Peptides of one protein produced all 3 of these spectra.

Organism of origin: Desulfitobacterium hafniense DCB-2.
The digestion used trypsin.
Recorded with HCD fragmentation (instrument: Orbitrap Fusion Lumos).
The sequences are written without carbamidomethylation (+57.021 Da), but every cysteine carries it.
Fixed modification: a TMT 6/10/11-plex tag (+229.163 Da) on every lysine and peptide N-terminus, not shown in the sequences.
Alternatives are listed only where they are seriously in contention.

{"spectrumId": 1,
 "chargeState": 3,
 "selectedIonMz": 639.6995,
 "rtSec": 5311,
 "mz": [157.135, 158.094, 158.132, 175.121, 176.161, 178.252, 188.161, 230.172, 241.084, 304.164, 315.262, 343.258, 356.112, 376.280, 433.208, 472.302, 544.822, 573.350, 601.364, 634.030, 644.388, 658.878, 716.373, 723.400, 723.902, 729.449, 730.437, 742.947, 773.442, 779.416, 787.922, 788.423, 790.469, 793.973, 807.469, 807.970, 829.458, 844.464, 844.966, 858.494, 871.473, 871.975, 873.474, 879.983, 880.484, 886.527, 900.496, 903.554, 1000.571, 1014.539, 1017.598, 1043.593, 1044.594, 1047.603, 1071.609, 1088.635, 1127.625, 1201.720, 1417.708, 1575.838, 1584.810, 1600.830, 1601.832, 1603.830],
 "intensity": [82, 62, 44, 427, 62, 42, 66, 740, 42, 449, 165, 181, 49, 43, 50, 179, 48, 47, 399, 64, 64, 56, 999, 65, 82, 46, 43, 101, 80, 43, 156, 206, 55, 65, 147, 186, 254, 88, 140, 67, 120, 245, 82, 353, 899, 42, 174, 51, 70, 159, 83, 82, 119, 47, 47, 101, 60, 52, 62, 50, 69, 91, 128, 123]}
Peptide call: IEEDLANLKEER
Probability correct: 99%
Other contenders: none
Ion assignments: 158.094 y1-NH3+, 175.121 y1+, 230.172 whole tag, 304.164 y2+, 315.262 a1+, 343.258 b1+, 433.208 y3+, 472.302 b2+, 544.822 y7++, 573.350 a3+, 601.364 y8++, 634.030 precursor-NH3+++, 658.878 y9++, 716.373 b4+, 723.400 y10++, 723.902 y10++ 13C, 742.947 b9++, 773.442 y4-NH3+, 779.416 y11-NH3++, 787.922 y11++, 788.423 y11++ 13C, 790.469 y4+, 807.469 b10++, 807.970 b10++ 13C, 829.458 b5+, 886.527 y5-NH3+, 900.496 b6+, 903.554 y5+, 1000.571 y6-NH3+, 1014.539 b7+, 1017.598 y6+, 1071.609 y7-NH3+, 1088.635 y7+, 1127.625 b8+, 1201.720 y8+

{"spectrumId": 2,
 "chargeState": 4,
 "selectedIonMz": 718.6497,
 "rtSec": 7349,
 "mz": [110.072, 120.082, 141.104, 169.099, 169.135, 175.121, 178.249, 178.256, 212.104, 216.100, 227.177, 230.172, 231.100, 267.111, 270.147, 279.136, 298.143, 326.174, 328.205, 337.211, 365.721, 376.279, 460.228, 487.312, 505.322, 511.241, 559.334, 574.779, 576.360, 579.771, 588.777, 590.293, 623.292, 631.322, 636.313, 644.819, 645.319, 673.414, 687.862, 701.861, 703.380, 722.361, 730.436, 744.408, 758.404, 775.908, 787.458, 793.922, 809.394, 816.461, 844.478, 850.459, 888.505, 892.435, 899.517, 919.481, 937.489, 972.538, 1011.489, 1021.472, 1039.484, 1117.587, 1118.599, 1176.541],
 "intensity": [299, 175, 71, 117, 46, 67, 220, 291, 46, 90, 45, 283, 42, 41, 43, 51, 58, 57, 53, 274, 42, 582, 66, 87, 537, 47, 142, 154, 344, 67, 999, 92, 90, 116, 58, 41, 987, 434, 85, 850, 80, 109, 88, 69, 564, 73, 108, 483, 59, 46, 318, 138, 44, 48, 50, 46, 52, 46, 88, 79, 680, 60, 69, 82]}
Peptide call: DDYVSTEHLLLAILSQGGGPAEK
Probability correct: 99%
Other contenders: none
Ion assignments: 110.072 immonium H, 141.104 internal PA-CO, 169.099 internal PA, 212.104 internal GGP, 216.100 internal SQ, 227.177 internal LL, 230.172 whole tag, 231.100 internal TE, 267.111 internal EH, 298.143 internal PAE, 328.205 y4-H2O++, 337.211 y4++, 365.721 y5++, 376.279 y1+, 460.228 b2+, 487.312 y2-H2O+, 505.322 y2+, 559.334 y3-NH3+, 576.360 y3+, 579.771 b8-H2O++, 588.777 b8++, 623.292 b3+, 636.313 b9-H2O++, 645.319 b9++, 673.414 y4+, 701.861 b10++, 722.361 b4+, 730.436 y5+, 758.404 b11++, 787.458 y6+, 793.922 b12++, 809.394 b5+, 844.478 y7+, 850.459 b13++, 892.435 b6-H2O+, 972.538 y8+, 1011.489 a7+, 1021.472 b7-H2O+, 1039.484 b7+, 1176.541 b8+

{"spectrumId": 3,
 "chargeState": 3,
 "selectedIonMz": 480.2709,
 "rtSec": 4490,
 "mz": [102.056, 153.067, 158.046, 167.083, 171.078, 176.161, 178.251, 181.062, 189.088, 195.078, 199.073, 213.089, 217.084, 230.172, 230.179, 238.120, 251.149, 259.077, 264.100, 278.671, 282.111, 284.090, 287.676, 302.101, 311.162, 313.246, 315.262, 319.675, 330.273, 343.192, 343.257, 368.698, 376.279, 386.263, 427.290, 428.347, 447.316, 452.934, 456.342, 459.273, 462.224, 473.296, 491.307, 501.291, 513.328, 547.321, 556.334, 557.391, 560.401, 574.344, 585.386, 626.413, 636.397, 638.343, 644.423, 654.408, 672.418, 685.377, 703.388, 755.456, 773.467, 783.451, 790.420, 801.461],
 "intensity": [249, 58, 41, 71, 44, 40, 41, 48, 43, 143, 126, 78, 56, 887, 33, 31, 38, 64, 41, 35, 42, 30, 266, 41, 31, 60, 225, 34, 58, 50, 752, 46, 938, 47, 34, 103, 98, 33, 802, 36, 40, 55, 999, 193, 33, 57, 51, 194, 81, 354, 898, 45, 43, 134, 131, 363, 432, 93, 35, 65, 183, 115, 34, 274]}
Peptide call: LLESEM[Oxidation]DK
Probability correct: 99%
Other contenders: none
Ion assignments: 102.056 immonium E, 189.088 internal ES-CO, 199.073 internal ES-H2O, 217.084 internal ES, 230.172 whole tag, 287.676 y3-CH4SO++, 311.162 y3-NH3++, 315.262 a1+, 319.675 y3++, 343.257 b1+, 376.279 y1+, 428.347 a2+, 456.342 b2+, 473.296 y2-H2O+, 491.307 y2+, 557.391 a3+, 574.344 y3-CH4SO+, 585.386 b3+, 638.343 y3+, 644.423 a4+, 654.408 b4-H2O+, 672.418 b4+, 703.388 y4-CH4SO+, 773.467 a5+, 783.451 b5-H2O+, 790.420 y5-CH4SO+, 801.461 b5+

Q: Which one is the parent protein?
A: Chaperone protein ClpB (clpB, B8FXB9).

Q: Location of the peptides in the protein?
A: DDYVSTEHLLLAILSQGGGPAEK (105-127), IEEDLANLKEER (446-457), LLESEMDK (554-561).

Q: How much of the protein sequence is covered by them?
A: Coverage = 43/864 residues = 5%.